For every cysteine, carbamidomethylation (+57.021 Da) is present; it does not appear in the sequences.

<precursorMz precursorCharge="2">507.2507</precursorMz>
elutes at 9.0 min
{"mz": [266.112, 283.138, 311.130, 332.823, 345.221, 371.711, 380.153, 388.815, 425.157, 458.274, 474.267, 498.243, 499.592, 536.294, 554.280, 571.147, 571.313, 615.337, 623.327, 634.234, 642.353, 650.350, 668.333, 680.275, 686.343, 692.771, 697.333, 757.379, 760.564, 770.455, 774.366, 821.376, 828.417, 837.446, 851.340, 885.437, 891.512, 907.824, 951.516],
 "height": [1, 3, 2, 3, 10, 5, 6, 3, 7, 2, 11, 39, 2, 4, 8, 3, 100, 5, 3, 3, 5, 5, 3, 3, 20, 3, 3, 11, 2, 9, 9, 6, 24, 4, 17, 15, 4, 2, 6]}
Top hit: QGAADPEAVR
Match confidence: 99%
Chemical formula: C41H68N14O16
Theoretical neutral mass: 1012.4938 Da
Mass error: -6.8 ppm
Source protein: DNA damage-inducible protein 1 (PDIGIT_LOCUS10339, A0A9W4UJQ3)
Protein positions: 108-117
Neutral mass: 1012.487 Da
What each peak is: 311.130 = b4-NH3, 345.221 = y3, 474.267 = y4, 498.243 = precursor-H2O 2+, 571.313 = y5, 668.333 = y6-H2O, 686.343 = y6, 757.379 = y7, 821.376 = b9-H2O, 828.417 = y8, 885.437 = y9

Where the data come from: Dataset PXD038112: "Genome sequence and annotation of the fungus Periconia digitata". The sample under study is from Periconia digitata. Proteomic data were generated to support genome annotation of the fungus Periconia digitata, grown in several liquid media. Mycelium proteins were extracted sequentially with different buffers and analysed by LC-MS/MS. The sample: strain: Y3 (CNCM I-4278); material: mycelium. Digestion of the proteins employed trypsin. Measured on timsTOF Pro.